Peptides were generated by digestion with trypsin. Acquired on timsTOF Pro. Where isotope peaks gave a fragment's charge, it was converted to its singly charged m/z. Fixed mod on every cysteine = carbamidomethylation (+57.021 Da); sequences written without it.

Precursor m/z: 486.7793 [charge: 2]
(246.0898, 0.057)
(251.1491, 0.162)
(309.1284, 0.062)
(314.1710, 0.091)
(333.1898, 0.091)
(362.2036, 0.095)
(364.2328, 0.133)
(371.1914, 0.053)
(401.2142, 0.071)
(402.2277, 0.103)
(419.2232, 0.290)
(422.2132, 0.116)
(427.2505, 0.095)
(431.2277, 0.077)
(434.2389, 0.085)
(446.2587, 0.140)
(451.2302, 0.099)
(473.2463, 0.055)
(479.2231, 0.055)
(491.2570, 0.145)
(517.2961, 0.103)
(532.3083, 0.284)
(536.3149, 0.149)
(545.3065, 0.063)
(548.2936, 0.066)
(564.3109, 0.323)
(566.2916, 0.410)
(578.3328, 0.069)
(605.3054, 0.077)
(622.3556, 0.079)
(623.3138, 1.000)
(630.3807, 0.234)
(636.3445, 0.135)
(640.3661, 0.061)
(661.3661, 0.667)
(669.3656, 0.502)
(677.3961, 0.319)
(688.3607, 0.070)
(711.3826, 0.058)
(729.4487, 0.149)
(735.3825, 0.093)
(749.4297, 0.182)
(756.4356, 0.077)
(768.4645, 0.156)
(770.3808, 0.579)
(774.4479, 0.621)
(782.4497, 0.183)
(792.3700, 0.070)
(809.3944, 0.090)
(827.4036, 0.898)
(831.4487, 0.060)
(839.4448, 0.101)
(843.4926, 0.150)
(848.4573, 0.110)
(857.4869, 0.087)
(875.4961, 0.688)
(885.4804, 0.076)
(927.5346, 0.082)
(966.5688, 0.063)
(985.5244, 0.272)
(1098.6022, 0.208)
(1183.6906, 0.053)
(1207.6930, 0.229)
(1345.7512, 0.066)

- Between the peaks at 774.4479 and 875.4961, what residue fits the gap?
  A difference of 101.0482 is observed; it matches threonine (T), residue mass 101.0477.

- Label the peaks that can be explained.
  333.1898 y2 +WK, 434.2389 y3 +T, 491.2570 y4 +G, 661.3661 y6 +GL, 774.4479 y7 +L, 875.4961 y8 +T, 640.3661 b7, 473.2463 y4-H2O, 756.4356 y7-H2O, 857.4869 y8-H2O, 622.3556 b7-H2O

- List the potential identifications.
  PTLGLGTWK, 0.99

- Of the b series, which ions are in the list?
  b7.

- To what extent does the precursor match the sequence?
  The calculated m/z comes out at 486.7793, for an error of 0.0 ppm.

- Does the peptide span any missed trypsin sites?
  There are none.